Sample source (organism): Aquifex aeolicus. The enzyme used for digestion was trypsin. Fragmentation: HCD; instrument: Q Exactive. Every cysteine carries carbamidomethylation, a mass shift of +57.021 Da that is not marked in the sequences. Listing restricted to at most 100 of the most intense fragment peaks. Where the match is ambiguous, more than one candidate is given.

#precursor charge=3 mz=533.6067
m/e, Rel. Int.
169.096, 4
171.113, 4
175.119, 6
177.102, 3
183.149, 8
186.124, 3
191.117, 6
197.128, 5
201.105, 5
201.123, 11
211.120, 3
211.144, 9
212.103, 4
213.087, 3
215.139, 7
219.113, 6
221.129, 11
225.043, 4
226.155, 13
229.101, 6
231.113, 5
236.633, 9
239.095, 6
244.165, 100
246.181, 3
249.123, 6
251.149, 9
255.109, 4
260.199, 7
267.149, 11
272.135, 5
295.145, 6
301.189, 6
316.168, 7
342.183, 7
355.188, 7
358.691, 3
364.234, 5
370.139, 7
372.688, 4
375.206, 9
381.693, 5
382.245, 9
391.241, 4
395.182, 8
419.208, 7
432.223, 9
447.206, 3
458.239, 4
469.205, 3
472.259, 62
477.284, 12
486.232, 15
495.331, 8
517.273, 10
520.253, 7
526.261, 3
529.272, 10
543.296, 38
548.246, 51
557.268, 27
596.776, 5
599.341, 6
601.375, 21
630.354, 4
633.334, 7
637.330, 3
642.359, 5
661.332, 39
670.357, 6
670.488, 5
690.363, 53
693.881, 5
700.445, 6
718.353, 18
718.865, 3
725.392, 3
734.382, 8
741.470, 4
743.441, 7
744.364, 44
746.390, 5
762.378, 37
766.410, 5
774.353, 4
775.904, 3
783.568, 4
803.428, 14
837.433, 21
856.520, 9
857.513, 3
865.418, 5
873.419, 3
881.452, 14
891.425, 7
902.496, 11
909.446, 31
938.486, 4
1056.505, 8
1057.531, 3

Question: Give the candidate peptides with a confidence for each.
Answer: DRFELTFFAPMPK 0.99

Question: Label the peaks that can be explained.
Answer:
169.096	int(AP)
191.117	int(FA-28)
197.128	int(LT-18)
201.105	int(PM-28)
215.139	int(LT)
219.113	int(FA)
221.129	int(TF-28)
226.155	y2-18
229.101	int(PM)
231.113	int(TF-18)
236.633	y4^2+
244.165	y2
249.123	int(TF)
255.109	b2-17
267.149	int(FF-28)
272.135	b2
295.145	int(FF)
316.168	int(FAP)
372.688	b6-18^2+
375.206	y3
381.693	b6^2+
419.208	b3
447.206	int(FAPM)
472.259	y4
520.253	b8-17^2+
543.296	y5
548.246	b4
633.334	a5
661.332	b5
690.363	y6
734.382	a6
744.364	b6-18
762.378	b6
837.433	y7
881.452	a7
909.446	b7
938.486	y8
1056.505	b8

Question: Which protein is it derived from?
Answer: FAD/NAD(P)-binding domain-containing protein (aq_788, O66978), residues 181 to 193.

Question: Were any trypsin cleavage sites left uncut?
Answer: The chain stayed uncut after R2, which makes 1.